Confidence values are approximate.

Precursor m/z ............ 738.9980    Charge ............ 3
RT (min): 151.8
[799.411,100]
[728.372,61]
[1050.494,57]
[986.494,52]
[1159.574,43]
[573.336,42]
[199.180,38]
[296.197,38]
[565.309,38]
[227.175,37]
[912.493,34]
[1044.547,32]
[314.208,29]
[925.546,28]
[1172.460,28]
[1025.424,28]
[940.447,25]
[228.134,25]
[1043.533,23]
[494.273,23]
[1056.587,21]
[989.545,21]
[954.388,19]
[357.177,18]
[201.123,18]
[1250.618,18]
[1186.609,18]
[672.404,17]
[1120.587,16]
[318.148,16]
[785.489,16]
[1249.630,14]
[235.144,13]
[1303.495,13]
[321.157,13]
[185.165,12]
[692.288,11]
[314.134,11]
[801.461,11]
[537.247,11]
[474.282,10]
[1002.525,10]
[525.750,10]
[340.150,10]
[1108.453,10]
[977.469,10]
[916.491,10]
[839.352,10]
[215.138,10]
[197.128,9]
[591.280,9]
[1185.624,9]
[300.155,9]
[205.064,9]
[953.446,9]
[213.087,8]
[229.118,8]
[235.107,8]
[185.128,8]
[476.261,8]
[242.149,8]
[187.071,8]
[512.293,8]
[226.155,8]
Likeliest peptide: KFDDGEFDAM[+15.9949]MLAYAGVYR
Est. probability: 99%
Precursor mass error: -1.8 ppm
Backbone bonds with an ion: 10 of 18
Species: Chlorobaculum tepidum
Measured neutral mass: 2213.972 Da
Order not fixed by the main ion series: K1-E6, G16-R19
Assigned peaks:
[799.411,100] <y7>
[728.372,61] <y6>
[1050.494,57] <none>
[986.494,52] <none>
[1159.574,43] <none>
[573.336,42] <none>
[199.180,38] <none>
[296.197,38] <none>
[565.309,38] <y5>
[227.175,37] <none>
[912.493,34] <y8>
[1044.547,32] <none>
[314.208,29] <none>
[925.546,28] <none>
[1172.460,28] <b10>
[1025.424,28] <b9>
[940.447,25] <none>
[228.134,25] <int(AGV)>
[1043.533,23] <y9>
[494.273,23] <y4>
[1056.587,21] <none>
[989.545,21] <none>
[954.388,19] <b8>
[357.177,18] <none>
[201.123,18] <none>
[1250.618,18] <none>
[1186.609,18] <none>
[672.404,17] <none>
[1120.587,16] <none>
[318.148,16] <none>
[785.489,16] <none>
[1249.630,14] <none>
[235.144,13] <none>
[1303.495,13] <b11>
[321.157,13] <y2-NH3>
[185.165,12] <none>
[692.288,11] <b6>
[314.134,11] <none>
[801.461,11] <none>
[537.247,11] <none>
[474.282,10] <none>
[1002.525,10] <none>
[525.750,10] <none>
[340.150,10] <none>
[1108.453,10] <b10-CH4SO>
[977.469,10] <none>
[916.491,10] <none>
[839.352,10] <b7>
[215.138,10] <none>
[197.128,9] <none>
[591.280,9] <none>
[1185.624,9] <none>
[300.155,9] <none>
[205.064,9] <none>
[953.446,9] <none>
[213.087,8] <none>
[229.118,8] <none>
[235.107,8] <none>
[185.128,8] <none>
[476.261,8] <y4-H2O>
[242.149,8] <none>
[187.071,8] <none>
[512.293,8] <none>
[226.155,8] <none>
Further peaks fit a co-eluting peptide: LLSLPDTLSWGM[+15.9949]K, 2+, precursor 738.89. Ions: 227.175 is b2 | 314.208 is b3 | 537.247 is y4 | 953.446 is y8 | 1050.494 is y9

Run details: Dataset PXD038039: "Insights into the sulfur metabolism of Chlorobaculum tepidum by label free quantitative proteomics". The biological source of the sample is Chlorobaculum tepidum TLS. Experimental condition: material: whole cell lysate; time: 20 hours post incubation. enzyme=trypsin. Fragmentation technique: HCD.